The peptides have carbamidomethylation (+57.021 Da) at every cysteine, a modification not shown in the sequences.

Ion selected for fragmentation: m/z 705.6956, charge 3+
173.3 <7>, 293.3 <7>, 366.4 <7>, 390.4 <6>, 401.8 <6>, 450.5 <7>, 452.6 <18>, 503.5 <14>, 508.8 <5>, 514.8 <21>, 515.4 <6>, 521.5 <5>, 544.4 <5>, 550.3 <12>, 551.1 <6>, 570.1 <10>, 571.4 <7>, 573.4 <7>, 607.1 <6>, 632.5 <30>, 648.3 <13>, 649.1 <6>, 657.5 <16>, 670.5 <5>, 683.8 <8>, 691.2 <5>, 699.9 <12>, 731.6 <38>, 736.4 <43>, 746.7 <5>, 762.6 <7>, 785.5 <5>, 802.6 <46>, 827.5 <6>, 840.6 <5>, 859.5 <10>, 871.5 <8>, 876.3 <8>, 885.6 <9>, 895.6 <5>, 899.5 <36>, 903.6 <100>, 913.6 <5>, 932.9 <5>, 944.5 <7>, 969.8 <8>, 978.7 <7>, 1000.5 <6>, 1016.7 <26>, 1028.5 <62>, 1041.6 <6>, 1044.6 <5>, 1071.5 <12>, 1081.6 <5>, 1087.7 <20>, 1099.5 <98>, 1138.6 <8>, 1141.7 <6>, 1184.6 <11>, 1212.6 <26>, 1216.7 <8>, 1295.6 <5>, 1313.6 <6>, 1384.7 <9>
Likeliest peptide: RTEEGYYEAITAVELKSR
Match confidence: 99%
Other possibilities: -
Modifications: none
Molecular formula: C92H147N25O32
Theoretical neutral mass: 2114.0644 Da
Share of listed intensity explained: 81%
Bond coverage: 11 of 17
Taxon: Pogona vitticeps
Residues whose order the peaks leave open: R1-G5, K16-R18
Labelled peaks: [(903.6, "y8"), (1099.5, "b9"), (1028.5, "b8"), (802.6, "y7"), (736.4, "b6"), (731.6, "y6"), (899.5, "b7"), (632.5, "y5"), (1016.7, "y9"), (1212.6, "b10"), (514.8, "b8(2+)"), (1087.7, "y10"), (452.6, "y8(2+)"), (657.5, "b11(2+)"), (503.5, "y4"), (550.3, "b9(2+)"), (699.9, "precursor-H2O(3+)"), (1071.5, "a9"), (1184.6, "a10"), (1384.7, "b12"), (885.6, "y8-H2O"), (1216.7, "y11"), (871.5, "a7"), (683.8, "b12-H2O(2+)"), (450.5, "b7(2+)"), (573.4, "b5"), (366.4, "y6(2+)"), (401.8, "y7(2+)"), (1313.6, "b11"), (1000.5, "a8"), (607.1, "b10(2+)"), (390.4, "y3"), (785.5, "y7-NH3"), (1081.6, "b9-H2O"), (508.8, "y9(2+)"), (544.4, "y10(2+)"), (1295.6, "b11-H2O")]

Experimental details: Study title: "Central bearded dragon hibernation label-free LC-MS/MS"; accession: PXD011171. Sample: Pogona vitticeps. Proteolysis was carried out with trypsin. The instrument in this experiment was Orbitrap Fusion Lumos. Expect fragment mass errors of up to 0.5 m/z.